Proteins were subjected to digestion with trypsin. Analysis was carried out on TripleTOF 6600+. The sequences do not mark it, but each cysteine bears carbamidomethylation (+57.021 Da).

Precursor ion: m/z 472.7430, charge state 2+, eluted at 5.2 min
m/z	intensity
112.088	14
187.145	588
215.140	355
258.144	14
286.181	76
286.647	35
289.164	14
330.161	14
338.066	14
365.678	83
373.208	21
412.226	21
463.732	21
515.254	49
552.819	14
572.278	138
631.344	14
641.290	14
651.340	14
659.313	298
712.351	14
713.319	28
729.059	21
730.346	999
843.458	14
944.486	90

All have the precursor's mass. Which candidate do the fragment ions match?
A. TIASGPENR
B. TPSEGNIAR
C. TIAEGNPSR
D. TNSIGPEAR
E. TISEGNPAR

Choose A, TIASGPENR. Count of matched b and y ions: 11 for A, 0 for B, 6 for C, 0 for D and 3 for E.

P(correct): 99%
Peak identities:
m/z 112.09: R-NH3 immonium
m/z 187.15: a2
m/z 215.14: b2
m/z 286.18: b3
m/z 286.65: y5^2+
m/z 289.16: y2
m/z 330.16: y6^2+
m/z 365.68: y7^2+
m/z 373.21: b4
m/z 412.23: b5-H2O
m/z 463.73: parent-H2O^2+
m/z 515.25: y4
m/z 572.28: y5
m/z 641.29: y6-H2O
m/z 659.31: y6
m/z 712.35: y7-H2O
m/z 713.32: y7-NH3
m/z 730.35: y7
m/z 944.49: parent